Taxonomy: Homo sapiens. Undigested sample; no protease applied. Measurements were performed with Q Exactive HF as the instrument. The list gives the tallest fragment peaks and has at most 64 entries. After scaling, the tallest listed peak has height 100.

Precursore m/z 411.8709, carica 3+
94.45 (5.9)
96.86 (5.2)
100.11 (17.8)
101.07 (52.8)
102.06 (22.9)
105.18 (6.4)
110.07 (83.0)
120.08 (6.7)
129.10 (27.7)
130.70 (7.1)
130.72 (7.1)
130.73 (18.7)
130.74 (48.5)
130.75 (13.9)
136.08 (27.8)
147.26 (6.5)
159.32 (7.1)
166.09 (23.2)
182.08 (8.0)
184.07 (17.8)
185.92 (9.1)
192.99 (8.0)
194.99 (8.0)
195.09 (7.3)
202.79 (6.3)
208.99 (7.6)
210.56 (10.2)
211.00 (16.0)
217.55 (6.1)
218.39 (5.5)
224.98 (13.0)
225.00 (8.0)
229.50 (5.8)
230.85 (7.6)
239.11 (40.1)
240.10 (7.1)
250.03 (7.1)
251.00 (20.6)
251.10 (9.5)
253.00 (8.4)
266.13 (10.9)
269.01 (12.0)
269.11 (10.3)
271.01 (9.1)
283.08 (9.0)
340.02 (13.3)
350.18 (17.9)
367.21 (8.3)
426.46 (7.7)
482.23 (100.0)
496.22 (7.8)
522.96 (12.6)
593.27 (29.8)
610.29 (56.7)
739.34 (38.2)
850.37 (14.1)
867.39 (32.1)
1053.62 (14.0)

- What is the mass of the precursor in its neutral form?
  It comes to 1232.591 Da, via (m/z − 1.00728) × 3.

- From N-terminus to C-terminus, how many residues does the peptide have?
  10 residues long.

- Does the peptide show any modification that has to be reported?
  No.

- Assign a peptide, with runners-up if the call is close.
  KTHQEQGRSY (confidence 0.99)

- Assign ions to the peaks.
  182.08: y1, 269.11: y2, 482.23: y4, 610.29: y5, 739.34: y6, 867.39: y7, 367.21: b3, 251.10: y2-H2O, 593.27: y5-NH3, 850.37: y7-NH3, 350.18: b3-NH3, 239.11: int TH, 266.13: int HQ, 496.22: int THQE, 101.07: immonium Q, 102.06: immonium E, 110.07: immonium H, 136.08: immonium Y

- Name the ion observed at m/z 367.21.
  Ion b3 is the peak at m/z 367.21: the first 3 residues (KTH), charge 1+.